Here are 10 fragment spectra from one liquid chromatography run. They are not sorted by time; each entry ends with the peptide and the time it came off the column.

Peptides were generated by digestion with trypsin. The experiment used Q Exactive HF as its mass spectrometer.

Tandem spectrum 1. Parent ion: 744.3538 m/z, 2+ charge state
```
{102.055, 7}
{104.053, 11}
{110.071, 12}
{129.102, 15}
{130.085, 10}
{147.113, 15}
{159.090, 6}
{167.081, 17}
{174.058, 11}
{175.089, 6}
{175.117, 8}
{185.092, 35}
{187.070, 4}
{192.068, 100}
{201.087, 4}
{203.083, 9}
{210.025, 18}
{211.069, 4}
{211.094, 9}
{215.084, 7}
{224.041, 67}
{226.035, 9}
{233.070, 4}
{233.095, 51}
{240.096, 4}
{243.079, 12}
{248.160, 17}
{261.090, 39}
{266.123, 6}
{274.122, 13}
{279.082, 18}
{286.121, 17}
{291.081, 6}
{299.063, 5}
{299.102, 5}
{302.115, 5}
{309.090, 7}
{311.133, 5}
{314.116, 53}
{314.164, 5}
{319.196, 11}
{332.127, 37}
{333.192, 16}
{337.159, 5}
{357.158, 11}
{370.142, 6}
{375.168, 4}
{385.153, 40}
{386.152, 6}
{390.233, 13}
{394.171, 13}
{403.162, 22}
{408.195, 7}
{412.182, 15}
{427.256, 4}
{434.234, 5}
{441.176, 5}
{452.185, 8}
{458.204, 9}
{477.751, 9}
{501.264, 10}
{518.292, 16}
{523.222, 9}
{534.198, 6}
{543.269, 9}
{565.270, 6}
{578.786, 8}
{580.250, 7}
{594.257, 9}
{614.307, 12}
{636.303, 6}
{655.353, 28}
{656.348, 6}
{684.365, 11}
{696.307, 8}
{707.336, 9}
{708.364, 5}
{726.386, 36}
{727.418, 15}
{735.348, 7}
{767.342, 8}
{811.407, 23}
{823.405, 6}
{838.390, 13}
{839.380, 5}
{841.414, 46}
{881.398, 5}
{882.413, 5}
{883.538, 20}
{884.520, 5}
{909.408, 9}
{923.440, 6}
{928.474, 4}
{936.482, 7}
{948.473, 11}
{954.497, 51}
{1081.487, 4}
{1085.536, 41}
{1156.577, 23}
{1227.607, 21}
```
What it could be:
  EMAAMLDAHQAATK [99%]
Matched peaks:
| m/z | ion |
|---|---|
| 314.116 | b_3-H2O |
| 954.497 | y_9 |
| 233.095 | a_2 |
| 841.414 | y_8 |
| 1085.536 | y_10 |
| 385.153 | b_4-H2O |
| 261.090 | b_2 |
| 332.127 | b_3 |
| 726.386 | y_7 |
| 655.353 | y_6 |
| 1156.577 | y_11 |
| 403.162 | b_4 |
| 1227.607 | y_12 |
| 248.160 | y_2 |
| 518.292 | y_5 |
| 129.102 | y_1-H2O |
| 147.113 | y_1 |
| 390.233 | y_4 |
| 274.122 | int(MAA) |
| 243.079 | b_2-H2O |
| 614.307 | y_12++ |
| 110.071 | imm. H |
| 104.053 | imm. M |
| 319.196 | y_3 |
| 130.085 | y_1-NH3 |
| 501.264 | y_5-NH3 |
| 203.083 | int(MA) |
| 477.751 | y_9++ |
| 543.269 | y_10++ |
| 452.185 | int(DAHQ) |
| 578.786 | y_11++ |
| 735.348 | prec-H2O++ |
| 102.055 | a_1 |
| 936.482 | y_9-H2O |
| 408.195 | int(AHQA) |
| 823.405 | y_8-H2O |
| 266.123 | int(HQ) |
| 175.089 | int(MA-CO) |
| 534.198 | b_5 |
| 337.159 | int(AHQ) |
| 187.070 | int(DA) |
| 375.168 | a_4 |
Elution time: 27.1 minutes

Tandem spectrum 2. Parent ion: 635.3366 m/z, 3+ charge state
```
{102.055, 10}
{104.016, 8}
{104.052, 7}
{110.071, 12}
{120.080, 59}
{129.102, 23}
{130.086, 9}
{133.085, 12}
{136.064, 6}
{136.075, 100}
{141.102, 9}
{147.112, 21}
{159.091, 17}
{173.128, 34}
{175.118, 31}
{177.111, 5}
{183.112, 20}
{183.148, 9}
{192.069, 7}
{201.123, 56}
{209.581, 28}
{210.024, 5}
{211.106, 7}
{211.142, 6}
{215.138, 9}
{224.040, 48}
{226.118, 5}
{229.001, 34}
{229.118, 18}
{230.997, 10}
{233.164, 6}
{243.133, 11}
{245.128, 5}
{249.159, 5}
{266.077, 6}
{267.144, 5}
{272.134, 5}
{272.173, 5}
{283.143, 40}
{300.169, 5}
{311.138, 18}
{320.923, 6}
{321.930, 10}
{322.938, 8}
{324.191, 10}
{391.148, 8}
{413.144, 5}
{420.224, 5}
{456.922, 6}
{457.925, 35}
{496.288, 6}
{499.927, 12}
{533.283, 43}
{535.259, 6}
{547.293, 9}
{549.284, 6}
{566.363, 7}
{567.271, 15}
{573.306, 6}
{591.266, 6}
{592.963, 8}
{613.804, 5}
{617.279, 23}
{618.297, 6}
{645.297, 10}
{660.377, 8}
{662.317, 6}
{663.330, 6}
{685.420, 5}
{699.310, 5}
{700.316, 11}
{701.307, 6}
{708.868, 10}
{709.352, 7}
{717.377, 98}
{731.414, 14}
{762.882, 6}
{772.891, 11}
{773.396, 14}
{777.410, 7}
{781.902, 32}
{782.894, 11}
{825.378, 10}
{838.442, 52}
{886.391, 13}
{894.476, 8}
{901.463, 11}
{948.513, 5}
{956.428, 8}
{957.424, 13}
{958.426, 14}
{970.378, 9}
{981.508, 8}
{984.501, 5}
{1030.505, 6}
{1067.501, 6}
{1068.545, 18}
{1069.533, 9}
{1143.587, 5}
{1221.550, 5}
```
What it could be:
  EVIEPIRELYEPFNR [99%]
Matched peaks:
| m/z | ion |
|---|---|
| 136.075 | imm. Y |
| 717.377 | y_11++ |
| 120.080 | imm. F |
| 201.123 | a_2 |
| 838.442 | y_13++ |
| 533.283 | y_4 |
| 781.902 | y_12++ |
| 175.118 | y_1 |
| 229.118 | b_2 |
| 773.396 | y_12-NH3++ |
| 243.133 | int(IE) |
| 772.891 | y_12-H2O++ |
| 102.055 | a_1 |
| 708.868 | y_11-NH3++ |
| 324.191 | b_3-H2O |
| 825.378 | y_6 |
| 645.297 | y_5-NH3 |
| 215.138 | int(IE-CO) |
| 183.148 | int(PI-CO) |
| 211.106 | b_2-H2O |
| 211.142 | int(PI) |
| 496.288 | int(EPIR) |
| 662.317 | y_5 |
| 1067.501 | y_8 |
| 267.144 | y_4++ |
| 948.513 | b_8-H2O |
| 272.134 | y_2-NH3 |
| 245.128 | int(PF) |
Elution time: 48.0 minutes

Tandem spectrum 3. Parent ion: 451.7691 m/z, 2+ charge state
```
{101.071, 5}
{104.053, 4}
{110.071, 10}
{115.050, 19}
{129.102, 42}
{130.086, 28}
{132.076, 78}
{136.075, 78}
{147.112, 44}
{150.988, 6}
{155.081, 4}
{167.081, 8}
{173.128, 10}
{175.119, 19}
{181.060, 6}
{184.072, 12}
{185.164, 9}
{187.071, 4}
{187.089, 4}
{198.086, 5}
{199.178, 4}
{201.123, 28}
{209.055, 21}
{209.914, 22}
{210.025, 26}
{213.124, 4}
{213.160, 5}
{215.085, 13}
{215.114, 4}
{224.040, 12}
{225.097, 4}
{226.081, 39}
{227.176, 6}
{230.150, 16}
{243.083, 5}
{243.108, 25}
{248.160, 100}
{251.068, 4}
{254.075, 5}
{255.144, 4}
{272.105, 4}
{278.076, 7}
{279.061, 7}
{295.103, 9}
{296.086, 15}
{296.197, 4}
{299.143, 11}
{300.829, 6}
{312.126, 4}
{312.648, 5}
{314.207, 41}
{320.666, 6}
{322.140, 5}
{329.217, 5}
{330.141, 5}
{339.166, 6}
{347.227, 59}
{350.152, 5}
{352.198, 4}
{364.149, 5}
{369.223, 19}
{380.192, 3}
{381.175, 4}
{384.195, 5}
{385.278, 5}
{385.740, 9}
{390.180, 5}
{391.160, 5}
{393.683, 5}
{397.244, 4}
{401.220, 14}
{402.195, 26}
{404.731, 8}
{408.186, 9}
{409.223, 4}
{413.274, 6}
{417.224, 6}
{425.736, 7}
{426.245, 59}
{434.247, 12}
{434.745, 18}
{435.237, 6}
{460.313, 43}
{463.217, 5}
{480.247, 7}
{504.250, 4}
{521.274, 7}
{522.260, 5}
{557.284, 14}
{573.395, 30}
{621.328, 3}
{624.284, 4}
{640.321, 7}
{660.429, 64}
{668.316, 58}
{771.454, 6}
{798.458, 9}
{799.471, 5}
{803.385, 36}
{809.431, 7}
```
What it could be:
  NQSLLVTK [99%]
Matched peaks:
| m/z | ion |
|---|---|
| 248.160 | y_2 |
| 660.429 | y_6 |
| 347.227 | y_3 |
| 147.112 | y_1 |
| 460.313 | y_4 |
| 129.102 | y_1-H2O |
| 314.207 | int(SLL) |
| 226.081 | b_2-NH3 |
| 573.395 | y_5 |
| 130.086 | y_1-NH3 |
| 243.108 | b_2 |
| 230.150 | y_2-H2O |
| 385.740 | y_7-H2O++ |
| 413.274 | int(SLLV) |
| 771.454 | y_7-NH3 |
| 330.141 | b_3 |
| 101.071 | imm. Q |
| 329.217 | y_3-H2O |
| 296.197 | int(SLL-H2O) |
| 225.097 | b_2-H2O |
| 312.126 | b_3-H2O |
| 215.114 | a_2 |
Elution time: 25.3 minutes

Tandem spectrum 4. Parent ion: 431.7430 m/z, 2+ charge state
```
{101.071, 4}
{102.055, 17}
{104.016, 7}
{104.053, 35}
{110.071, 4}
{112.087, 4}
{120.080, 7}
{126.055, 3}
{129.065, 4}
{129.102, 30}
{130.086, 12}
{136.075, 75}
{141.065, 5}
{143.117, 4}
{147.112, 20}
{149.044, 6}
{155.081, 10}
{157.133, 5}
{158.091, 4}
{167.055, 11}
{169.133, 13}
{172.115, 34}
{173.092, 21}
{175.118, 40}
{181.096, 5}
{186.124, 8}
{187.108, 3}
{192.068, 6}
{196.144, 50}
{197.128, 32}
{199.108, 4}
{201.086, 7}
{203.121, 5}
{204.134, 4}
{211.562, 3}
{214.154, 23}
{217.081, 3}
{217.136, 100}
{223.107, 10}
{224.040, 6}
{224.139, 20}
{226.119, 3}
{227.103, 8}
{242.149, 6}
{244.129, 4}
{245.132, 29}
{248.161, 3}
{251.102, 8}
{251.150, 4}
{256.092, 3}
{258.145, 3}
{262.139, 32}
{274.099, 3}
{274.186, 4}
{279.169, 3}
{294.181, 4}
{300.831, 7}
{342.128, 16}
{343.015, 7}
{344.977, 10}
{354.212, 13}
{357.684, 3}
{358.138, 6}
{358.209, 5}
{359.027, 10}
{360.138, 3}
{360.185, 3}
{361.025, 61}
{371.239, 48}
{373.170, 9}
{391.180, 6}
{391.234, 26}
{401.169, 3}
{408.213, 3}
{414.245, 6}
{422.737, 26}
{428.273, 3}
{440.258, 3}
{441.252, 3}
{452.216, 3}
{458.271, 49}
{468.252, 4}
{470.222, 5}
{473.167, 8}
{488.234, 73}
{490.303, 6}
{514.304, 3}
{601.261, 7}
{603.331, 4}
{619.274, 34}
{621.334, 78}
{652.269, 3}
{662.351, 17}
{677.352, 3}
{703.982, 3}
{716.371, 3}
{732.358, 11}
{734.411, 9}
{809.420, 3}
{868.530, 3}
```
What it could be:
  QLYSPVR [99%]
Matched peaks:
| m/z | ion |
|---|---|
| 621.334 | y_5 |
| 136.075 | imm. Y |
| 458.271 | y_4 |
| 371.239 | y_3 |
| 175.118 | y_1 |
| 422.737 | prec-H2O++ |
| 214.154 | a_2 |
| 224.139 | b_2-H2O |
| 354.212 | y_3-NH3 |
| 734.411 | y_6 |
| 242.149 | b_2 |
| 101.071 | a_1 |
| 112.087 | imm. R-NH3 |
| 274.186 | y_2 |
| 158.091 | y_1-NH3 |
| 440.258 | y_4-H2O |
Further peaks fit a co-eluting peptide: MLMPEDK, charge 2, m/z 432.20; its peaks: y_1 147.112, b_2 245.132, y_2 262.139, y_3 391.180, y_4 488.234, y_5 619.274, y_6 732.358
Elution time: 26.1 minutes

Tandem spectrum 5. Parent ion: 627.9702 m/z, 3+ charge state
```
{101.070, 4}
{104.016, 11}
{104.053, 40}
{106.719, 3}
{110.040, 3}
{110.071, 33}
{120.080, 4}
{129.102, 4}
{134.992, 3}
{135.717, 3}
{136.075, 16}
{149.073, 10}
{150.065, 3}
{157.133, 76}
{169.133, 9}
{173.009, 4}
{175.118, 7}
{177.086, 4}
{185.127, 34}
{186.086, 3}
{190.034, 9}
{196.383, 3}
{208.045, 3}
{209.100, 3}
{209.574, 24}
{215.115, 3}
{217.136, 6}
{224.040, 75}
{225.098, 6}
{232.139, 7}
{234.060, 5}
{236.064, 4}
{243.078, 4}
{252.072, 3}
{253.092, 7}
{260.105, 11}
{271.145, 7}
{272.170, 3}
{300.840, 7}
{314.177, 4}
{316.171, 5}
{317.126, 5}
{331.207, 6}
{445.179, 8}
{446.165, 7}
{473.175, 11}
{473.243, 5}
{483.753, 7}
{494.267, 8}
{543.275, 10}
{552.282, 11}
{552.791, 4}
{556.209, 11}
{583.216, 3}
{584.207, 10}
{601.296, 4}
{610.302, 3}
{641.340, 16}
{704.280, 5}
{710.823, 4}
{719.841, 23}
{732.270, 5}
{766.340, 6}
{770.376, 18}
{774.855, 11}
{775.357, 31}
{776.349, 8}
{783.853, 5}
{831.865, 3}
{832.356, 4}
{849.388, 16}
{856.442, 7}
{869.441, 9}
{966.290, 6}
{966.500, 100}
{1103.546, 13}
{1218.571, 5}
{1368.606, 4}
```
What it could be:
  ALMQGYDHPVEFYVGR [99%]
Matched peaks:
| m/z | ion |
|---|---|
| 966.500 | y_8 |
| 157.133 | a_2 |
| 104.053 | imm. M |
| 185.127 | b_2 |
| 110.071 | imm. H |
| 775.357 | y_13-NH3++ |
| 719.841 | y_12++ |
| 770.376 | y_6 |
| 849.388 | y_14++ |
| 136.075 | imm. Y |
| 641.340 | y_5 |
| 1103.546 | y_9 |
| 260.105 | int(MQ) |
| 473.175 | int(GYDH) |
| 774.855 | y_13-H2O++ |
| 552.282 | y_9++ |
| 543.275 | y_9-H2O++ |
| 869.441 | y_7 |
| 776.349 | b_13++ |
| 494.267 | y_4 |
| 232.139 | y_2 |
| 253.092 | int(DH) |
| 175.118 | y_1 |
| 483.753 | y_8++ |
| 225.098 | int(DH-CO) |
| 331.207 | y_3 |
| 783.853 | y_13++ |
| 316.171 | b_3 |
| 317.126 | int(MQG) |
| 1218.571 | y_10 |
| 120.080 | imm. F |
| 601.296 | y_10-NH3++ |
| 710.823 | y_12-H2O++ |
| 314.177 | y_3-NH3 |
| 101.070 | imm. Q |
| 215.115 | y_2-NH3 |
| 186.086 | int(QG) |
Elution time: 41.5 minutes

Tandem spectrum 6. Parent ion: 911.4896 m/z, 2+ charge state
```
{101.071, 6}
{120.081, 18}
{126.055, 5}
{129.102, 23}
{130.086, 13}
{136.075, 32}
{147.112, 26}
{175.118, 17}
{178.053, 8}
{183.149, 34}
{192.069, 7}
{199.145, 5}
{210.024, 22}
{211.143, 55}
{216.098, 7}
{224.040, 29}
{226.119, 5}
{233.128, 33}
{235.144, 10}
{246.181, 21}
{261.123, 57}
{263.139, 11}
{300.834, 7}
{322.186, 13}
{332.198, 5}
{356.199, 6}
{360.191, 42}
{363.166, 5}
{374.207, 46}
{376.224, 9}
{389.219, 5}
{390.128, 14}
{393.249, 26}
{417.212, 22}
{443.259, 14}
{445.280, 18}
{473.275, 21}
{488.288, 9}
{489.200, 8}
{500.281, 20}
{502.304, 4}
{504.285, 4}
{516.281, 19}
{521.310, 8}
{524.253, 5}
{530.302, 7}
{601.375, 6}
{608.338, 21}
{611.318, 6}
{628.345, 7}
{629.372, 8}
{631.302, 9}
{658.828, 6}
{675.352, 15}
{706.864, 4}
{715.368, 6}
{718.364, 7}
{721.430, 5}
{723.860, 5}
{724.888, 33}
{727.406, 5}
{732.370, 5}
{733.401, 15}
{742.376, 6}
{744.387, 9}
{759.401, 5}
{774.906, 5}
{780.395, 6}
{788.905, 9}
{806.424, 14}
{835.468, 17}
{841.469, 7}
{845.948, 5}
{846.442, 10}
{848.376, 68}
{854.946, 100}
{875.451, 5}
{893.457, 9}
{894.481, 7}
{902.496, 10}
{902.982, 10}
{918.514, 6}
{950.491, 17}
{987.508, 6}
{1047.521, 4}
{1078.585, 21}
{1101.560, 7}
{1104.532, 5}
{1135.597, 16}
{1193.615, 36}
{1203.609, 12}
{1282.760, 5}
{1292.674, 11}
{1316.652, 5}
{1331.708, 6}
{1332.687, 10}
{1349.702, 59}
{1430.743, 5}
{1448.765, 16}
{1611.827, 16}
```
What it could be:
  IPYVGVDKDNLSQFVK [99%]
Matched peaks:
| m/z | ion |
|---|---|
| 854.946 | y_15++ |
| 1349.702 | y_12 |
| 261.123 | int(PY) |
| 211.143 | b_2 |
| 374.207 | b_3 |
| 360.191 | int(PYV) |
| 1193.615 | y_10 |
| 183.149 | a_2 |
| 233.128 | int(PY-CO) |
| 724.888 | y_13++ |
| 136.075 | imm. Y |
| 393.249 | y_3 |
| 147.112 | y_1 |
| 129.102 | y_1-H2O |
| 417.212 | int(PYVG) |
| 1078.585 | y_9 |
| 473.275 | b_4 |
| 246.181 | y_2 |
| 608.338 | y_5 |
| 516.281 | int(PYVGV) |
| 445.280 | a_4 |
| 120.081 | imm. F |
| 950.491 | y_8 |
| 835.468 | y_7 |
| 1611.827 | y_14 |
| 1448.765 | y_13 |
| 675.352 | y_12++ |
| 806.424 | y_14++ |
| 130.086 | y_1-NH3 |
| 1292.674 | y_11 |
| 263.139 | int(YV) |
| 902.496 | prec-H2O++ |
| 902.982 | prec-NH3++ |
| 1332.687 | y_12-NH3 |
| 846.442 | y_15-NH3++ |
| 235.144 | int(YV-CO) |
| 744.387 | b_7 |
| 788.905 | b_14++ |
| 376.224 | y_3-NH3 |
| 631.302 | int(PYVGVD) |
| 521.310 | y_4 |
| 629.372 | b_6 |
| 216.098 | int(SQ) |
| 530.302 | b_5 |
| 1101.560 | b_10 |
| 780.395 | b_14-NH3++ |
| 1331.708 | y_12-H2O |
| 715.368 | b_13++ |
| 101.071 | imm. Q |
| 356.199 | b_3-H2O |
| 987.508 | b_9 |
| 845.948 | y_15-H2O++ |
| 363.166 | int(SQF) |
| 1430.743 | y_13-H2O |
| 721.430 | y_6 |
| 504.285 | y_4-NH3 |
| 706.864 | b_13-NH3++ |
| 502.304 | a_5 |
Elution time: 42.4 minutes

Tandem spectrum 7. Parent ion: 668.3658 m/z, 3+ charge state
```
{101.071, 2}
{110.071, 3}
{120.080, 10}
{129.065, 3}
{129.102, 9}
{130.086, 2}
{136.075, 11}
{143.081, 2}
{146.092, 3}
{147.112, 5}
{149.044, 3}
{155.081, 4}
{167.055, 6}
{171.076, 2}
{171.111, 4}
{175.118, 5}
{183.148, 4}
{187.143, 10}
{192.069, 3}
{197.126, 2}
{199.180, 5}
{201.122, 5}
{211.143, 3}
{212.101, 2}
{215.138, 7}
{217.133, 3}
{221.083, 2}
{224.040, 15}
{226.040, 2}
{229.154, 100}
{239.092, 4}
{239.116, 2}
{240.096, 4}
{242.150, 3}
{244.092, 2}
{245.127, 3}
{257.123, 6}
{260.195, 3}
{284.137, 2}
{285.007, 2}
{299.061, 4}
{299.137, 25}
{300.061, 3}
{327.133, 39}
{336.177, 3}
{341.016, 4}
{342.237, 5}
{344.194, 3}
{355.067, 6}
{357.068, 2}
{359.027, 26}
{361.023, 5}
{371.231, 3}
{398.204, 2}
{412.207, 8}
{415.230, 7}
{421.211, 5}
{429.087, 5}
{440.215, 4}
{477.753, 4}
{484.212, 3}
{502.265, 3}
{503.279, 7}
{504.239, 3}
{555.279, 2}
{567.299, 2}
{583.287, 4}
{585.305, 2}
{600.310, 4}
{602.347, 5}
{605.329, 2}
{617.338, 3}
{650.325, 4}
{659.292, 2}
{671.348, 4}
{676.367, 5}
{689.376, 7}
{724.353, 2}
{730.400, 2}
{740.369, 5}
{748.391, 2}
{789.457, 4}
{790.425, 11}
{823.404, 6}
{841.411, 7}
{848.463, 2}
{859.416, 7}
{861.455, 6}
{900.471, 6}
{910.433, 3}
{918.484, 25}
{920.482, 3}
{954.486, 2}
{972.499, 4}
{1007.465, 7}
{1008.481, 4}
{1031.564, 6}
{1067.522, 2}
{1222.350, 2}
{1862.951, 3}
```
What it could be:
  QQPFVASTLLGATSVDQLK [99%]
Matched peaks:
| m/z | ion |
|---|---|
| 918.484 | y_9 |
| 790.425 | y_7 |
| 120.080 | imm. F |
| 129.102 | y_1-H2O |
| 415.230 | int(PFVA) |
| 689.376 | y_6 |
| 859.416 | b_8 |
| 503.279 | y_4 |
| 841.411 | b_8-H2O |
| 1031.564 | y_10 |
| 900.471 | y_9-H2O |
| 257.123 | b_2 |
| 861.455 | y_8 |
| 147.112 | y_1 |
| 602.347 | y_5 |
| 740.369 | b_7-H2O |
| 671.348 | b_6 |
| 972.499 | b_9 |
| 240.096 | b_2-NH3 |
| 583.287 | b_5-NH3 |
| 600.310 | b_5 |
| 344.194 | int(PFV) |
| 484.212 | b_4-NH3 |
| 242.150 | int(LGA) |
| 260.195 | y_2 |
| 371.231 | y_3-NH3 |
| 502.265 | int(PFVAS) |
| 101.071 | a_1 |
| 130.086 | y_1-NH3 |
| 239.116 | b_2-H2O |
Elution time: 50.9 minutes

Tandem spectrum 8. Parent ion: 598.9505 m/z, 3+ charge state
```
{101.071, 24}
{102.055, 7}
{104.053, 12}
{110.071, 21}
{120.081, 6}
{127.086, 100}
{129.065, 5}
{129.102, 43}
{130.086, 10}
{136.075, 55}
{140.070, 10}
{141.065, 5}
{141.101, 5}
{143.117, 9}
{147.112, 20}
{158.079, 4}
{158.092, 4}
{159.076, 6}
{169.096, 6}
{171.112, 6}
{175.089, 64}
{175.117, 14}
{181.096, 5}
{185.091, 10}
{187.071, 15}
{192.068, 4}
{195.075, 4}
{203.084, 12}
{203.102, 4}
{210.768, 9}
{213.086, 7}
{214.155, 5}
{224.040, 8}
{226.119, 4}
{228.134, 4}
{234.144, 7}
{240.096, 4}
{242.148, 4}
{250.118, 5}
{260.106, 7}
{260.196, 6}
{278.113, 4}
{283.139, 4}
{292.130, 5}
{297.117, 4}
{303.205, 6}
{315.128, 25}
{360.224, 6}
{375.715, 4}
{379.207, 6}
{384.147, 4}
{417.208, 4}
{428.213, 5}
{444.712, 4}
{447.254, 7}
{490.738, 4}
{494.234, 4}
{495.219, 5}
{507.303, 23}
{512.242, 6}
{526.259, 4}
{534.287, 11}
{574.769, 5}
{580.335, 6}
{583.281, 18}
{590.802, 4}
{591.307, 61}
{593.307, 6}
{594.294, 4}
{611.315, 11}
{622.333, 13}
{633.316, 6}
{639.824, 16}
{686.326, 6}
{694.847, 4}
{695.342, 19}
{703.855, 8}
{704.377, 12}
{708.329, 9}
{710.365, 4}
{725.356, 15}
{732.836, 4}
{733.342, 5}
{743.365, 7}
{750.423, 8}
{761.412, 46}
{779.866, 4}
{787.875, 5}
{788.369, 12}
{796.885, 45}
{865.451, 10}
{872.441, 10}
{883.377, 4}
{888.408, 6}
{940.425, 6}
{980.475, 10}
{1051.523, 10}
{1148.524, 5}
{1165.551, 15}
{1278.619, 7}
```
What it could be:
  AMGEQLNADDKDGFRK [99%]
Matched peaks:
| m/z | ion |
|---|---|
| 175.089 | a_2 |
| 796.885 | y_14++ |
| 129.102 | y_1-H2O |
| 315.128 | int(GEQ) |
| 101.071 | imm. Q |
| 507.303 | y_4 |
| 147.112 | y_1 |
| 695.342 | y_12-NH3++ |
| 583.281 | y_10++ |
| 639.824 | y_11++ |
| 1165.551 | y_10 |
| 622.333 | y_5 |
| 104.053 | imm. M |
| 788.369 | y_14-NH3++ |
| 203.084 | b_2 |
| 130.086 | y_1-NH3 |
| 1051.523 | y_9 |
| 980.475 | y_8 |
| 865.451 | y_7 |
| 703.855 | y_12++ |
| 750.423 | y_6 |
| 102.055 | imm. E |
| 260.106 | b_3 |
| 120.081 | imm. F |
| 787.875 | y_14-H2O++ |
| 1148.524 | y_10-NH3 |
| 428.213 | int(GEQL) |
| 574.769 | y_10-NH3++ |
| 694.847 | y_12-H2O++ |
| 375.715 | y_6++ |
| 490.738 | y_8++ |
| 297.117 | int(GEQ-H2O) |
| 526.259 | y_9++ |
Elution time: 22.9 minutes

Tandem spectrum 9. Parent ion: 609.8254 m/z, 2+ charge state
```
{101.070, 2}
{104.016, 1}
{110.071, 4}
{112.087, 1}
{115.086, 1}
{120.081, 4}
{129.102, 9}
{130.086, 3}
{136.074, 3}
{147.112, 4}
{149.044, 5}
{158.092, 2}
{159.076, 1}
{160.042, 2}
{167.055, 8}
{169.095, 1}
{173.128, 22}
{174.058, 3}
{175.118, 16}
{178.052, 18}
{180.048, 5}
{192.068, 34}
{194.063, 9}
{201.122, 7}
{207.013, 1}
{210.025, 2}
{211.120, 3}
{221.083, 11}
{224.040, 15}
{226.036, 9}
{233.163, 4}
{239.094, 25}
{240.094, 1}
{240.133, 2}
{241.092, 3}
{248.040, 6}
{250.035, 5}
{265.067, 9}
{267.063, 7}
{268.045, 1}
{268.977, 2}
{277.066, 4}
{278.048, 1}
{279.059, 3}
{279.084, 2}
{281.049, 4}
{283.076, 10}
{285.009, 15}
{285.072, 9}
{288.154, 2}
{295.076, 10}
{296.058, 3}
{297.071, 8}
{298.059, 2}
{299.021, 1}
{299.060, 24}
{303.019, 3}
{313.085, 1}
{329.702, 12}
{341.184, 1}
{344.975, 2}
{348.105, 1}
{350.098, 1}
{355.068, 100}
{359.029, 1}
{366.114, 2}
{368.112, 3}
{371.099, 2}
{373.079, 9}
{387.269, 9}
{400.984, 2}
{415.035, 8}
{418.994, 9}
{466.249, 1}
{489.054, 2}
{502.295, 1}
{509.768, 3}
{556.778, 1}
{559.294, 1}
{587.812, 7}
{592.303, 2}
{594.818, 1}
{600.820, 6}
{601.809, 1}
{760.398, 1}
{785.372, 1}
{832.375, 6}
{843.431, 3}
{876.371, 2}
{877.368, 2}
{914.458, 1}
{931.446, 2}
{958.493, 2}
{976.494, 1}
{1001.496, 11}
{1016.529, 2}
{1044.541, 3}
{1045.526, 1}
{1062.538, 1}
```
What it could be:
  TVSASDRDVLR [99%]
Matched peaks:
| m/z | ion |
|---|---|
| 173.128 | a_2 |
| 175.118 | y_1 |
| 329.702 | y_5++ |
| 1001.496 | y_9-NH3 |
| 387.269 | y_3 |
| 201.122 | b_2 |
| 600.820 | prec-H2O++ |
| 832.375 | b_8 |
| 843.431 | y_7-NH3 |
| 509.768 | y_9++ |
| 158.092 | y_1-NH3 |
| 931.446 | b_9 |
| 288.154 | b_3 |
| 914.458 | y_8-NH3 |
| 502.295 | y_4 |
| 559.294 | y_10++ |
| 466.249 | y_8++ |
| 341.184 | b_4-H2O |
| 112.087 | imm. R-NH3 |
Elution time: 21.1 minutes

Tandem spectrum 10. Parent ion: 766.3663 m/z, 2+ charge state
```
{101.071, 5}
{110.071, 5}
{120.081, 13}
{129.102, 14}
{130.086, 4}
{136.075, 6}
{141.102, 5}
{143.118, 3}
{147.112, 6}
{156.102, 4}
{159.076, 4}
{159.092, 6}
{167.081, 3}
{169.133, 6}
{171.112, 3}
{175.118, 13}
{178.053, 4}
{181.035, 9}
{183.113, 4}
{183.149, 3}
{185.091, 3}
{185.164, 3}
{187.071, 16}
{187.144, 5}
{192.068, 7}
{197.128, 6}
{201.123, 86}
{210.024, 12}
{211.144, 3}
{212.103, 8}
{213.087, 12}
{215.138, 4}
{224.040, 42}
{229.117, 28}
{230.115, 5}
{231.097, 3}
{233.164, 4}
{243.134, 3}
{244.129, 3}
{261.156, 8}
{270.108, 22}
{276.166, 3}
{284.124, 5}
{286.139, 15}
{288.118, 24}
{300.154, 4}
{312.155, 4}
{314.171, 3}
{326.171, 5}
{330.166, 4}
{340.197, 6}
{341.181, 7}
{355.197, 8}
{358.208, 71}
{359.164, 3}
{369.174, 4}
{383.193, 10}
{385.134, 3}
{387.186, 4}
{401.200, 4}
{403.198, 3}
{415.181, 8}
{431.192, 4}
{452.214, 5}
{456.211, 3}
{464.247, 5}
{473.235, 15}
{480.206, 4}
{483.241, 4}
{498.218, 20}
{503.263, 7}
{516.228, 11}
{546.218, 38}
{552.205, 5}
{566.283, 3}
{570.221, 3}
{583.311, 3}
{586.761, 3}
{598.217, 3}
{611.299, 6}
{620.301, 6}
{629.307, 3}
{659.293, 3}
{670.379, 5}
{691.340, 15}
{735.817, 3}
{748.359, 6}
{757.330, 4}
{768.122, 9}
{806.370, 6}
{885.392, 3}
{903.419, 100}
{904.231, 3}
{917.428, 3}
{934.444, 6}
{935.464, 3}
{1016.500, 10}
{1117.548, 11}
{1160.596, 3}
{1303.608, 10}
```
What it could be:
  DIGETIPDAFDPNK [99%]
Matched peaks:
| m/z | ion |
|---|---|
| 903.419 | y_8 |
| 201.123 | a_2 |
| 358.208 | y_3 |
| 546.218 | int(PDAFD) |
| 229.117 | b_2 |
| 288.118 | int(GET) |
| 270.108 | int(GET-H2O) |
| 498.218 | b_5-H2O |
| 187.071 | int(GE) |
| 691.340 | y_6 |
| 286.139 | b_3 |
| 473.235 | y_4 |
| 129.102 | y_1-H2O |
| 120.081 | imm. F |
| 213.087 | int(PD) |
| 1117.548 | y_10 |
| 516.228 | b_5 |
| 1303.608 | y_12 |
| 1016.500 | y_9 |
| 212.103 | int(PN) |
| 261.156 | y_2 |
| 415.181 | b_4 |
| 341.181 | y_3-NH3 |
| 197.128 | int(TI-H2O) |
| 147.112 | y_1 |
| 611.299 | b_6-H2O |
| 340.197 | y_3-H2O |
| 806.370 | y_7 |
| 620.301 | y_5 |
| 284.124 | int(PDA) |
| 187.144 | int(TI-CO) |
| 452.214 | y_8++ |
| 326.171 | int(IPD) |
| 130.086 | y_1-NH3 |
| 387.186 | a_4 |
| 159.076 | int(GE-CO) |
| 215.138 | int(TI) |
| 300.154 | int(IGE) |
| 401.200 | int(IGET) |
| 431.192 | int(PDAF) |
| 211.144 | int(IP) |
| 231.097 | int(ET) |
| 629.307 | b_6 |
| 183.149 | int(IP-CO) |
| 171.112 | int(IG) |
| 244.129 | y_2-NH3 |
| 185.091 | int(PD-CO) |
| 143.118 | int(IG-CO) |
| 456.211 | y_4-NH3 |
Elution time: 44.9 minutes